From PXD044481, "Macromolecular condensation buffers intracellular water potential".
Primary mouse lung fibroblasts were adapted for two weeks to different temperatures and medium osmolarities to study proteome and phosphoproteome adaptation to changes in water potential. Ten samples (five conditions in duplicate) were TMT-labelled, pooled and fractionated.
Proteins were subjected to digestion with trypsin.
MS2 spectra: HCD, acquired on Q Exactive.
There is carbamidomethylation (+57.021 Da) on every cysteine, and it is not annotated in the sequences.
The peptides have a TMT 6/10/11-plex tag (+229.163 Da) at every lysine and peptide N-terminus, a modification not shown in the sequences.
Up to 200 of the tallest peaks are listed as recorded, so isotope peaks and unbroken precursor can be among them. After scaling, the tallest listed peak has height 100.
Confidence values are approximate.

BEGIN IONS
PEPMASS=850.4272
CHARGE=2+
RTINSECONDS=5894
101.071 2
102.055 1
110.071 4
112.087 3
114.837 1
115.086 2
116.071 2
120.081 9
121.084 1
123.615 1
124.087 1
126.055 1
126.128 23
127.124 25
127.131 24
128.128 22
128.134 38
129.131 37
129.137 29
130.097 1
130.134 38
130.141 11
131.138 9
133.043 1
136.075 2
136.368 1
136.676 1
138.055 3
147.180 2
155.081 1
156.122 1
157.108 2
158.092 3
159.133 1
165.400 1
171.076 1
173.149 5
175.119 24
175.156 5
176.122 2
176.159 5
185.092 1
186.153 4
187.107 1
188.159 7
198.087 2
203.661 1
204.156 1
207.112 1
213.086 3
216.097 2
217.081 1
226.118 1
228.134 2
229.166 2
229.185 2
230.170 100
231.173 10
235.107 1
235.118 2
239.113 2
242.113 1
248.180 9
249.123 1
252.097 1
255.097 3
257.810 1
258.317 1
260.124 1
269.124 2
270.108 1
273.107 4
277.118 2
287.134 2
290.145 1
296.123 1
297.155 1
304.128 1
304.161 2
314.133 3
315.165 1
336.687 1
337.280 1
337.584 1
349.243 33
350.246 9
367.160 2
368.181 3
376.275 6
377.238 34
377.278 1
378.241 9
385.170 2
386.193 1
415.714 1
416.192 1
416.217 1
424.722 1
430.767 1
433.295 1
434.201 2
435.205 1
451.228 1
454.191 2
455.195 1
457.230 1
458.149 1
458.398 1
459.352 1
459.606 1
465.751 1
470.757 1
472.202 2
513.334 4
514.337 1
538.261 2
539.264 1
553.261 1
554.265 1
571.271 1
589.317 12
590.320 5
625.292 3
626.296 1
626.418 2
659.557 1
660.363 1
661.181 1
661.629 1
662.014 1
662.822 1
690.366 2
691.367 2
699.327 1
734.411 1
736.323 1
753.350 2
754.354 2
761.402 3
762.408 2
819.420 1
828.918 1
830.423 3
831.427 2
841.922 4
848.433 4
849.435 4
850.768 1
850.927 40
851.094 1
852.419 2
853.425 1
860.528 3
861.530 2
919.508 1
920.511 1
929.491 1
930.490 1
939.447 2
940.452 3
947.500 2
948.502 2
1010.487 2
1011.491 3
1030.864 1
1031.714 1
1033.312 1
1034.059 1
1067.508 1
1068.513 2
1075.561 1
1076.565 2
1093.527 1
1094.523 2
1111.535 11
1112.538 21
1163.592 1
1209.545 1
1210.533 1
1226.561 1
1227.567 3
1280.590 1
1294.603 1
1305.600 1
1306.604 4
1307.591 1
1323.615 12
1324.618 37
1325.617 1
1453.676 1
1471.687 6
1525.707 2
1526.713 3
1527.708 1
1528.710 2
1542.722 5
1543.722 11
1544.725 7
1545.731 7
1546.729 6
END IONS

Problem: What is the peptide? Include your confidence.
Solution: FPDTASVQSSFER
Posterior probability: 0.99
Lower-ranked matches: none found

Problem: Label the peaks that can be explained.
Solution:
  230.170 cleaved tag
  130.134 reporter
  128.134 reporter
  129.131 reporter
  377.238 b1
  349.243 a1
  129.137 reporter
  127.124 reporter
  127.131 reporter
  175.119 y1
  126.128 reporter
  128.128 reporter
  589.317 b3
  1323.615 y12
  1111.535 y10
  130.141 reporter
  231.173 cleaved tag iso1
  120.081 Imm-F
  131.138 reporter
  350.246 a1 iso1
  378.241 b1 iso1
  590.320 b3 iso1
  848.433 b6
  849.435 b6 iso1
  314.133 internal-PDT
  112.087 Imm-R-NH3
  158.092 y1-NH3
  830.423 b6-H2O
  625.292 y5
  761.402 b5
  287.134 y2-NH3
  101.071 Imm-Q
  831.427 b6-H2O iso1
  939.447 y8
  948.502 b7 iso1
  753.350 y6
  947.500 b7
  385.170 internal-PDTA
  690.366 b4
  434.201 y3-NH3
  762.408 b5 iso1
  472.202 internal-PDTAS
  538.261 y4
  304.161 y2
  176.122 y1 iso1
  1010.487 y9
  691.367 b4 iso1
  852.419 y7
  754.354 y6 iso1
  157.108 y1-H2O
  451.228 y3
  1226.561 y11
  929.491 b7-H2O
  1305.600 y12-H2O
  736.323 y6-NH3
  315.165 internal-SVQ
  1075.561 b8
  296.123 internal-PDT-H2O
  1093.527 y10-H2O
  853.425 y7 iso1
  626.296 y5 iso1
  539.264 y4 iso1
  121.084 Imm-F iso1
  102.055 Imm-E
  571.271 internal-PDTASV
  1209.545 y11-NH3
  260.124 internal-TAS
  435.205 y3-NH3 iso1
  919.508 a7
  930.490 b7-H2O iso1
  242.113 internal-TAS-H2O
  297.155 internal-SVQ-H2O

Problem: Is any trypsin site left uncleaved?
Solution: None present.

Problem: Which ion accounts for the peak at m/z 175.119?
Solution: At m/z 175.119: y1, corresponding to the last residue (R), charge 1+.

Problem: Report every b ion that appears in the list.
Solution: b1, b3, b4, b5, b6, b7 and b8.

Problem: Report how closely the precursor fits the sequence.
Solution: The error is -1.0 ppm relative to the theoretical m/z of 850.4281.